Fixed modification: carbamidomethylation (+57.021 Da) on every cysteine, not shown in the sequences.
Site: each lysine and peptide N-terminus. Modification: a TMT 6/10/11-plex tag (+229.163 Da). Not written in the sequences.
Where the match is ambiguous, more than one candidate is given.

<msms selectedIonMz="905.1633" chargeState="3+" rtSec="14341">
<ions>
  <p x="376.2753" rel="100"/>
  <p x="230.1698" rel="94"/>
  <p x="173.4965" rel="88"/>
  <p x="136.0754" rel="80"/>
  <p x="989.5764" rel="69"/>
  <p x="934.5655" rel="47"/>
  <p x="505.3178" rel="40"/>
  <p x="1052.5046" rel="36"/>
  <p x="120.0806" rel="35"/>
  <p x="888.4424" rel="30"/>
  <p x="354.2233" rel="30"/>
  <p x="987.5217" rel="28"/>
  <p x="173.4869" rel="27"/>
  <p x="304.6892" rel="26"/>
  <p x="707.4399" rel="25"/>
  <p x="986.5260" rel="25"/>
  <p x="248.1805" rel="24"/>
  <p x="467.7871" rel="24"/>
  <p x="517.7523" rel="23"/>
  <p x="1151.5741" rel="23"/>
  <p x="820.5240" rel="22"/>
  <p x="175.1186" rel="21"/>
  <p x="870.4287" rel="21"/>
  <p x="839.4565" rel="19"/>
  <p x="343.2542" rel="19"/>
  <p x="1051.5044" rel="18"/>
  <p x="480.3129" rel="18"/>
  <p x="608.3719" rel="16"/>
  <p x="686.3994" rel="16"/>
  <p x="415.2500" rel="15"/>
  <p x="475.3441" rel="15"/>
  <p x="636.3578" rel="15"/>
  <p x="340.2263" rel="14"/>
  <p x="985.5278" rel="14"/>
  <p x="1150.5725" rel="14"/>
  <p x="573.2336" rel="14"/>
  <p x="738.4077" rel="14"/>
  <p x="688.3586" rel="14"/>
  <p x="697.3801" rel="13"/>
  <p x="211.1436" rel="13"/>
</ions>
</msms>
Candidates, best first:
#1 IHQVLNPSCLDAFPLLSAYVAR (0.90)
Elemental formula: C121[13C]4H198N31[15N]O33S
Precursor error: +2.1 ppm
Backbone bonds with an ion: 8 of 21
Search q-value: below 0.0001
Neutral mass: 2712.468 Da
Order taken from the database: P7-F13, P14-A21
Explained peaks:
  120.0806 imm(F)
  136.0754 imm(Y)
  175.1186 y1
  230.1698 whole tag
  304.6892 b3^2
  343.2542 b1
  354.2233 b4^2
  467.7871 b6^2
  480.3129 b2
  573.2336 int PSCLD
  608.3719 b3
  707.4399 b4
  820.5240 b5
  934.5655 b6
  989.5764 y9

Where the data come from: Sample source (organism): Sus scrofa domesticus. The sample: strain: Large White; material: myocardial tissue. Cleavage enzyme: trypsin. MS/MS on Orbitrap Fusion, fragmentation by HCD.